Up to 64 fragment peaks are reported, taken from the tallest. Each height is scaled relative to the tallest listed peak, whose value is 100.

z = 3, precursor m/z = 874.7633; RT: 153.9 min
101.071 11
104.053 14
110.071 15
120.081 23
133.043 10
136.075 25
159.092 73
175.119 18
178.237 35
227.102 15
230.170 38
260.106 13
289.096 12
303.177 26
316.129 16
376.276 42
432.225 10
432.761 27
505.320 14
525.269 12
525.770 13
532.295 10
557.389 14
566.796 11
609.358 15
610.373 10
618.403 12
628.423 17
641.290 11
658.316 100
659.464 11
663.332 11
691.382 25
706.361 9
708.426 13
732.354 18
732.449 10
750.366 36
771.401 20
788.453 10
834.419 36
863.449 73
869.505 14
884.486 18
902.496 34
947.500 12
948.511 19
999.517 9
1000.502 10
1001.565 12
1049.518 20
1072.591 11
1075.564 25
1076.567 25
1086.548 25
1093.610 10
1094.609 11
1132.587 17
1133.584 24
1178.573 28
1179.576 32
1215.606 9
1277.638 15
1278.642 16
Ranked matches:
1. (+229.16)-GGSTMSLWEVMQSDLIPEEQR: 0.99
Precursor mass error: +0.5 ppm | Matched intensity: 51% | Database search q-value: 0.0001 | Protein match: Plectin (PYGM, A0ABI7VTX6) | Location: 3967-3987 | Observed mass: 2621.268 Da
Fragment ions: 101.071: immonium Q | 104.053: immonium M | 159.092: immonium W | 175.119: y1 | 227.102: int PE | 230.170: intact tag | 260.106: int MQ | 303.177: y2 | 316.129: int WE | 432.225: y3 | 532.295: b4 | 641.290: y5-NH3 | 658.316: y5 | 663.332: b5 | 732.354: b6-H2O | 750.366: b6 | 771.401: y6 | 863.449: b7 | 884.486: y7 | 999.517: y8 | 1049.518: b8 | 1086.548: y9 | 1178.573: b9 | 1179.576: b9+i | 1277.638: b10 | 1278.642: b10+i

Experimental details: The sample originates from Felis catus. Conditions of this sample: material: kidney medulla. Proteins were digested with trypsin. MS/MS acquired on Orbitrap Fusion Lumos.